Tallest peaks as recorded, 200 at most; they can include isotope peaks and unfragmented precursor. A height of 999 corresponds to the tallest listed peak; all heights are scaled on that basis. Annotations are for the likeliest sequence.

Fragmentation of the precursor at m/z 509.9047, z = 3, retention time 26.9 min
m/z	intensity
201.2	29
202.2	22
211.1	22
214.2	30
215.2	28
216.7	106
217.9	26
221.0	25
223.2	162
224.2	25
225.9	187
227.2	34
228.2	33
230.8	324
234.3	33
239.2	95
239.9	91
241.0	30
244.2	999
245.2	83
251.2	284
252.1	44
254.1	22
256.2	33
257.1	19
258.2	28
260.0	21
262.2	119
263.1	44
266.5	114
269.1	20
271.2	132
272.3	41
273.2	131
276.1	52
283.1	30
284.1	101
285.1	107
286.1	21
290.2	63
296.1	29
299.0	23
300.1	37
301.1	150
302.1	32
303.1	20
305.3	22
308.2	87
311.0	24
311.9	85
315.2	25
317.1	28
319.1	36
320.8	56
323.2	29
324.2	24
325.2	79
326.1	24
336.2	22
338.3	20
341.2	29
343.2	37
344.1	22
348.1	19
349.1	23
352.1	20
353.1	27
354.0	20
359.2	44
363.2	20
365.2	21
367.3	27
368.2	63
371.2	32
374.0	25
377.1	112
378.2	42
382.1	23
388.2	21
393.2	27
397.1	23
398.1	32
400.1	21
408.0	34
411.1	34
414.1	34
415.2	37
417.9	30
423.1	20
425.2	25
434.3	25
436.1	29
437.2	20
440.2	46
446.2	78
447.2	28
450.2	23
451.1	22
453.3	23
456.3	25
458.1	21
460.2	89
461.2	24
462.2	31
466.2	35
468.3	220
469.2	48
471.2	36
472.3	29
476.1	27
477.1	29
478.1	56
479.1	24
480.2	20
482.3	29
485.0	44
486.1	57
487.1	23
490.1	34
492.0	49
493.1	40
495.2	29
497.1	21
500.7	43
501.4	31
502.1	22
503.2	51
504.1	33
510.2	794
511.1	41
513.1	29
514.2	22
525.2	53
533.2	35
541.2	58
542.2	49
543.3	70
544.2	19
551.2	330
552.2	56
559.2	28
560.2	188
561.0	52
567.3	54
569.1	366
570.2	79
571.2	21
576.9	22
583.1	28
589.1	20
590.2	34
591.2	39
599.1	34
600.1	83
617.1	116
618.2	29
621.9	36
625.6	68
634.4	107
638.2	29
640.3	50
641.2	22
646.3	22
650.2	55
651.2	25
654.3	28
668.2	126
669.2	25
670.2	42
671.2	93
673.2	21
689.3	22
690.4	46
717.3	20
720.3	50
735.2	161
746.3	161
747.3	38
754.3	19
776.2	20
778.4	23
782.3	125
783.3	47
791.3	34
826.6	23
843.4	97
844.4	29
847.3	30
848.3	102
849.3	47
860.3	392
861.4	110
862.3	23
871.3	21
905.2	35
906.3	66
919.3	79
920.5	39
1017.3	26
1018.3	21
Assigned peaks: a2 223.2; y2 244.2; b2 251.2; b5^2+ 285.1; b3 308.2; b4 468.3; b4 isotope 469.2; b5-H2O 551.2; b5-H2O isotope 552.2; y5 560.2; y5 isotope 561.0; b5 569.1; b5 isotope 570.2; b6 668.2; b6 isotope 669.2; y6 746.3; y6 isotope 747.3; b7 782.3; b7 isotope 783.3; y7 860.3; y7 isotope 861.4
Sequences that fit:
#1 HLGC(cam)TVNWNSDPK | secure
Formula: C65H98N20O21S
Theoretical neutral mass: 1526.6936 Da
Bonds covered: 8 of 12
Source protein: Menaquinol:cytochrome c reductase iron-sulfur subunit (qcrA, P46911)
Position in protein: 102-114
Measured neutral mass: 1526.692 Da
Stretches of unproven order: H1-L2, N9-D11, P12-K13

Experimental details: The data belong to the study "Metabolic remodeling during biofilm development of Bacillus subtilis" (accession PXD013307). Sample organism: Bacillus subtilis subsp. subtilis NCIB 3610 = ATCC 6051 = DSM 10. Sample details: strain: NCIB 3610; material: pellicle biofilm cells; time: 32 h. Proteins were subjected to digestion with trypsin. For these spectra the fragmentation method was HCD. Fragment tolerance: 0.5 m/z.